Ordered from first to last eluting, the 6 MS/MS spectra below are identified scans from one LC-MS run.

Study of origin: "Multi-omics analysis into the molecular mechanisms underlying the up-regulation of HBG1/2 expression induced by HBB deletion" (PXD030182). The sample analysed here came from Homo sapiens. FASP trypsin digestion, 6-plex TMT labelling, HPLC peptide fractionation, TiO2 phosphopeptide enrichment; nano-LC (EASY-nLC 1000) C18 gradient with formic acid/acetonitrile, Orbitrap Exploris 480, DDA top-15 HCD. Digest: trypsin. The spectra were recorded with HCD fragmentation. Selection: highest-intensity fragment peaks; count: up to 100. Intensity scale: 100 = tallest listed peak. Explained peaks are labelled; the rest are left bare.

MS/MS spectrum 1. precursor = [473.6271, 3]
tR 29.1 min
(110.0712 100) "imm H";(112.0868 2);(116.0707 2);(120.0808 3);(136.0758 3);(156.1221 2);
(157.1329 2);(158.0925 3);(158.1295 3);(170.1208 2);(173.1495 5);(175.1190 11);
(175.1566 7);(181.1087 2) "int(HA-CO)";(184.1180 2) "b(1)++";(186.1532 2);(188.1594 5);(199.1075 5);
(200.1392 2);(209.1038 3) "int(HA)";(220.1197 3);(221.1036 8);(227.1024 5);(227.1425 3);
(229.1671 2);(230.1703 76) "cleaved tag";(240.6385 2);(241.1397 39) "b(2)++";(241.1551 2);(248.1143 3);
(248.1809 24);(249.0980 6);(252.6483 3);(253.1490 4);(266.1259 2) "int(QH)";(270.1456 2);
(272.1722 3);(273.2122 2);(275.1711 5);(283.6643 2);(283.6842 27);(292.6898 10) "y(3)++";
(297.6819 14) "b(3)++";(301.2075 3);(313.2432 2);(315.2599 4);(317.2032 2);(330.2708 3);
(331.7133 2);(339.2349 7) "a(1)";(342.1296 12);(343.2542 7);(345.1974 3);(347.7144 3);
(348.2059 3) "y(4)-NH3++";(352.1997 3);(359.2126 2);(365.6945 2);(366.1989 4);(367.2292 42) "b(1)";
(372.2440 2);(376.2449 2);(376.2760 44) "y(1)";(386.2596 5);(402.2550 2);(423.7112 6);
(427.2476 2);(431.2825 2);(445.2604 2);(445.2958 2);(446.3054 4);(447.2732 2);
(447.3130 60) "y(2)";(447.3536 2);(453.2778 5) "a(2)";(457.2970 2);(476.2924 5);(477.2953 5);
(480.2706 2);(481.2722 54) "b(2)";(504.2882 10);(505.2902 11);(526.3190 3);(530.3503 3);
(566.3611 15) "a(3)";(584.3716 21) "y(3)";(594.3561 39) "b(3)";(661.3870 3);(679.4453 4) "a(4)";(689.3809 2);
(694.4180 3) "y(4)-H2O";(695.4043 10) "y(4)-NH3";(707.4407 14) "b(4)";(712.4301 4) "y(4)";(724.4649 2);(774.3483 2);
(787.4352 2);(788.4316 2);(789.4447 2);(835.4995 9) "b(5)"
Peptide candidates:
  [TMT6plex]-HNLIQHAK[TMT6plex] (99%)

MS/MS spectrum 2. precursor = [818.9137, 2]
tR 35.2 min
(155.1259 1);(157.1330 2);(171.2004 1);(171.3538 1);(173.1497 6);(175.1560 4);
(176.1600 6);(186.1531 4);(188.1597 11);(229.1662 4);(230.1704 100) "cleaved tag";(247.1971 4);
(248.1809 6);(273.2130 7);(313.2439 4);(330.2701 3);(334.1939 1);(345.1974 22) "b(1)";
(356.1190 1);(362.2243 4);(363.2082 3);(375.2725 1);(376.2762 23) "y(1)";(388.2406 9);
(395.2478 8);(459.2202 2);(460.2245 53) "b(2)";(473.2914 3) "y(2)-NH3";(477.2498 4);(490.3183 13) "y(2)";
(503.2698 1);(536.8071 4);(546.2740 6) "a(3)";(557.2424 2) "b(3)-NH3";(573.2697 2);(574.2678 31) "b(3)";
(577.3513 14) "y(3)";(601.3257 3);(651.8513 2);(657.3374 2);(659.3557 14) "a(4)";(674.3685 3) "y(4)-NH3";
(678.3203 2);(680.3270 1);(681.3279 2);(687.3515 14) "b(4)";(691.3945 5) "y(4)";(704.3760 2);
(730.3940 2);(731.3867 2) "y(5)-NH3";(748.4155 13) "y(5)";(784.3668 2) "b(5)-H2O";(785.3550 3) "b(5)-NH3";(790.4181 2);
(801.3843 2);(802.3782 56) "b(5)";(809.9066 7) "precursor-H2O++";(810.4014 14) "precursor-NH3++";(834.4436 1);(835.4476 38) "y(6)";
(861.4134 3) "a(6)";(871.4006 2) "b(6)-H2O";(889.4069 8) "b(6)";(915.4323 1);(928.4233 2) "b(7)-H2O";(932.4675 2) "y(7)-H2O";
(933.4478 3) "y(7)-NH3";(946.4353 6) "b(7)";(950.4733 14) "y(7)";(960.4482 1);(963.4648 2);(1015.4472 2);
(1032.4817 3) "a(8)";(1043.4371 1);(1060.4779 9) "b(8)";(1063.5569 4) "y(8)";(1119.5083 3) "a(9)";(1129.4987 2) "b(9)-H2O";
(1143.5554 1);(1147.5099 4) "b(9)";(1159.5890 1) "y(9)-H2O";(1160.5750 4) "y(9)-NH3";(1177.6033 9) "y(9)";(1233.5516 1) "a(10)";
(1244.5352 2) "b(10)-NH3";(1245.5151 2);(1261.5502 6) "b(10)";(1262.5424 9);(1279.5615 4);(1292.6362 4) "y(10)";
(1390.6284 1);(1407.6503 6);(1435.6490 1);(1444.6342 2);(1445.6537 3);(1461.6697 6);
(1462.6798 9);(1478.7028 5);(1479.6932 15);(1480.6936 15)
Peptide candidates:
  [TMT6plex]-DDNLDSGNSNK[TMT6plex] (99%)

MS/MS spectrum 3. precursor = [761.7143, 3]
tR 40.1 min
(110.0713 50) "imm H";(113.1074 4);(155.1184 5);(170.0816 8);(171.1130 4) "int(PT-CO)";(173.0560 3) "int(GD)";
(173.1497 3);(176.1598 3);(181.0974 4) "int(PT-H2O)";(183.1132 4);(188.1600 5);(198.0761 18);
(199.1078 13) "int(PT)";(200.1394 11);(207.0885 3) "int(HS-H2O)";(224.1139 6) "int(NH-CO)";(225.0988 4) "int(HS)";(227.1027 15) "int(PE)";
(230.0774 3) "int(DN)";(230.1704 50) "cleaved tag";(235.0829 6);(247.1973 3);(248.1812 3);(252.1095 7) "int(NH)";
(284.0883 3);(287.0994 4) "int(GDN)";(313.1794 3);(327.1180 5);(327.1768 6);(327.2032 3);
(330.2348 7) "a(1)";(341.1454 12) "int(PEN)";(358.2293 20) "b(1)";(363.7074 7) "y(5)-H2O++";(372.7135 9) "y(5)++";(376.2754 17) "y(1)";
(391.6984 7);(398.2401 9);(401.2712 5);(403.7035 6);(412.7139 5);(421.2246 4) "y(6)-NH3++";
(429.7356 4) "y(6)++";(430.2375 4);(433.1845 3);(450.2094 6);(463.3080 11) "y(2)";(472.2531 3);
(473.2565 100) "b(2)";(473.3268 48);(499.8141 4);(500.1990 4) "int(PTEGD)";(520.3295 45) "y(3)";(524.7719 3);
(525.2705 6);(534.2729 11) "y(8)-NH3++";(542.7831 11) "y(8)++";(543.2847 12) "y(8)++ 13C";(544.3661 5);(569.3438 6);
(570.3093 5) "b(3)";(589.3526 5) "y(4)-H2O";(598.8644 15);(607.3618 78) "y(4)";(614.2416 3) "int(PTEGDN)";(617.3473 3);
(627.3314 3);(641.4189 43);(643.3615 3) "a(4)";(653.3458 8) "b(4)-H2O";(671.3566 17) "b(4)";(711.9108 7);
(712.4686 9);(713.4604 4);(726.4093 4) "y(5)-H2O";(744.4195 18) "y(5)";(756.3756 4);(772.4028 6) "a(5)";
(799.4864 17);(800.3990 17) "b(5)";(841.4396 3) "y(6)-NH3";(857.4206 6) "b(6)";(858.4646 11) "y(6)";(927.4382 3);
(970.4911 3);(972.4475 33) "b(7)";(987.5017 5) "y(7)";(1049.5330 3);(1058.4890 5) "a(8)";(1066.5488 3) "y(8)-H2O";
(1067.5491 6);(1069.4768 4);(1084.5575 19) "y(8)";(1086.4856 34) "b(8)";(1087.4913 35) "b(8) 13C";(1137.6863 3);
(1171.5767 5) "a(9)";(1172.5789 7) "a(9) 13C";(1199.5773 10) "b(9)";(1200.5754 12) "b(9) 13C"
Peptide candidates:
  [TMT6plex]-QDPTEGDNLPENHSGSK[TMT6plex] (99%)

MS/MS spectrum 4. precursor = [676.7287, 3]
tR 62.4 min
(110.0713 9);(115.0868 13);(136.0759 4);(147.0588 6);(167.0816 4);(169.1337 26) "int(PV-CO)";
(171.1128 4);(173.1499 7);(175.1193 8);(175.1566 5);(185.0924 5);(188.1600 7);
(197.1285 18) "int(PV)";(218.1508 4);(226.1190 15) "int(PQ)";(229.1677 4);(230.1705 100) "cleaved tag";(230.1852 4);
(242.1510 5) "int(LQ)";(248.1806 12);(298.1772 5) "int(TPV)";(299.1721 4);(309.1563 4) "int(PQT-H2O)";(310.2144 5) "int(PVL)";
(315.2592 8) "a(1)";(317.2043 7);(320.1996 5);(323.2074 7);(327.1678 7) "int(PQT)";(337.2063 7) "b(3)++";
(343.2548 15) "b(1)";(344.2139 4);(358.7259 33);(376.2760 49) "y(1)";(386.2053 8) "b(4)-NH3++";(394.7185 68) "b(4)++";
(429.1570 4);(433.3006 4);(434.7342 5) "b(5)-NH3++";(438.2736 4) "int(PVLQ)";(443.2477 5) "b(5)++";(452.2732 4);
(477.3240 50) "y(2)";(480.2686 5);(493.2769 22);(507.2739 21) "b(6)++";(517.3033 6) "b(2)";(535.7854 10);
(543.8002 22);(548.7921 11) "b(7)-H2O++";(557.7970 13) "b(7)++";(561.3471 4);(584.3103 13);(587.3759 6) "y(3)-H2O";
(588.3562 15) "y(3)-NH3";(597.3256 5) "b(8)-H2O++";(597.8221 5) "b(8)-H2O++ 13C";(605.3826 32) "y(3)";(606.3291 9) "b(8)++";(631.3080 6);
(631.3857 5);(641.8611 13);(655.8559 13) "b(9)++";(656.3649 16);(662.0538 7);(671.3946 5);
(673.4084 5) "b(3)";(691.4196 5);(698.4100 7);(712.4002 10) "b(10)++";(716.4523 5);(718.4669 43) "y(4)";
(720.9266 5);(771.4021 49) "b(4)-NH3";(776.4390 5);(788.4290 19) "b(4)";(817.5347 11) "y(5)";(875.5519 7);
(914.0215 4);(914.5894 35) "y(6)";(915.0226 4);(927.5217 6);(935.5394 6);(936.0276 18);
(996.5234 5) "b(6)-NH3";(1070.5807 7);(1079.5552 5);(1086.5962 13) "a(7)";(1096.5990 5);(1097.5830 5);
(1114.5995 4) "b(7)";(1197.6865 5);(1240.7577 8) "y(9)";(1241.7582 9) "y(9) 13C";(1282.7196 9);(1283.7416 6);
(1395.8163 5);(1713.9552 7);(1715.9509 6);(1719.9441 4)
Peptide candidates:
  [+229.1629]-IC[+71.0371]RDPQTPVLQTK[+229.1629] (90%)

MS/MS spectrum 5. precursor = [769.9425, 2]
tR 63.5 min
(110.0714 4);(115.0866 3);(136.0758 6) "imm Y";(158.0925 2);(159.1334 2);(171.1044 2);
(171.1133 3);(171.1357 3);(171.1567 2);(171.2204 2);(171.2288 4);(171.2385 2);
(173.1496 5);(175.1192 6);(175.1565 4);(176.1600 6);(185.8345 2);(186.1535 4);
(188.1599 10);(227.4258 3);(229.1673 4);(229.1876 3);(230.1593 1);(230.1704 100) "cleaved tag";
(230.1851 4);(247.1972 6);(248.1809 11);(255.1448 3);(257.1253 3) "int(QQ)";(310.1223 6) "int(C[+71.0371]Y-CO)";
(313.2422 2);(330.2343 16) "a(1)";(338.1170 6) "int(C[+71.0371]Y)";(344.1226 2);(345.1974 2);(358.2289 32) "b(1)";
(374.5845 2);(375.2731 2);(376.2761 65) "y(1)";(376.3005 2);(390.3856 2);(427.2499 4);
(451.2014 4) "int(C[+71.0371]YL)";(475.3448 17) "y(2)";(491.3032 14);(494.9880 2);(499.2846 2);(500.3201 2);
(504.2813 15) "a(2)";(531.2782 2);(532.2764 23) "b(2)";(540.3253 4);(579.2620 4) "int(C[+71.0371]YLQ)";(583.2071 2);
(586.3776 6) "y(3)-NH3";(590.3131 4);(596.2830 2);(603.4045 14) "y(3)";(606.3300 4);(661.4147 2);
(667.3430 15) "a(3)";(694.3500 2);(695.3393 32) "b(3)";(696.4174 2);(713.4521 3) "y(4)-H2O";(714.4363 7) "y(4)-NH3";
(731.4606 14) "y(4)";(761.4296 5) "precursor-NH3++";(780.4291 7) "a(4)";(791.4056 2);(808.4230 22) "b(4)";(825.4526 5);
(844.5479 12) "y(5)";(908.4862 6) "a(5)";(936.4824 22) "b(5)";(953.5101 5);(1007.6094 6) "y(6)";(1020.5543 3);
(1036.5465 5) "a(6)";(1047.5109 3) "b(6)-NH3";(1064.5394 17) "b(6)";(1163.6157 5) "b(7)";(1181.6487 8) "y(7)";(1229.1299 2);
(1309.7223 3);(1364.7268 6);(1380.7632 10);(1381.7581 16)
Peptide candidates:
  [+229.1629]-QC[+71.0371]YLQQVK[+229.1629] (90%)

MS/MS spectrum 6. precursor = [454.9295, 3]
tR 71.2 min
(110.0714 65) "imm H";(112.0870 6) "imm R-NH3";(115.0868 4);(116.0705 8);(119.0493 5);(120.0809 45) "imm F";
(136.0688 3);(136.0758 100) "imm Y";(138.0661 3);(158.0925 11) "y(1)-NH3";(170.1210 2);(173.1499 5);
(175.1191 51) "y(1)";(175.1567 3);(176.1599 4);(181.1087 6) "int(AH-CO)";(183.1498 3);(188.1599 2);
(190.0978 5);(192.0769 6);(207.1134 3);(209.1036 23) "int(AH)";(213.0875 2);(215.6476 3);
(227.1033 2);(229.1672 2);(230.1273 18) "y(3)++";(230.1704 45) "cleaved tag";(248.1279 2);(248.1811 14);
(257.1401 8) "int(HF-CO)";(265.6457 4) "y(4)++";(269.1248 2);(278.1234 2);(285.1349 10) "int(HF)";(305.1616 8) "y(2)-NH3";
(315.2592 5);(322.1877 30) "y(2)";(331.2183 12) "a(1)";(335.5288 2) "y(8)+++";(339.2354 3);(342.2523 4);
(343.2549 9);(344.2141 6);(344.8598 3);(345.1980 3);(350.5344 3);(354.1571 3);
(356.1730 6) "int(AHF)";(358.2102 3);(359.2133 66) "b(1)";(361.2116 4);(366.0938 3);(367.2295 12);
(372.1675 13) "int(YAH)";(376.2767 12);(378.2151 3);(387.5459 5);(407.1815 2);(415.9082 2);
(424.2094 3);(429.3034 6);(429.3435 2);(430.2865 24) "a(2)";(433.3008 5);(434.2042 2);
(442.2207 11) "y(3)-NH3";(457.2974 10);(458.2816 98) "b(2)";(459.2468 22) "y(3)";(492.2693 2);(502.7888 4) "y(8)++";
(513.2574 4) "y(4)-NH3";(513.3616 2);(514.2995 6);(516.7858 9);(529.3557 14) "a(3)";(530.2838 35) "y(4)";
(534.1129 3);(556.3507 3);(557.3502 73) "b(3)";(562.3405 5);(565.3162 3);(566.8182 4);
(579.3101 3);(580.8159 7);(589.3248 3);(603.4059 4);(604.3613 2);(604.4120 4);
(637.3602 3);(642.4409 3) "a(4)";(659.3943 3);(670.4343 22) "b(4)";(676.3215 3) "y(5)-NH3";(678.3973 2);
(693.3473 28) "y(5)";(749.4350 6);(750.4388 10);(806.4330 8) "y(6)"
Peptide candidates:
  [TMT6plex]-EVVLYAHFR (99%)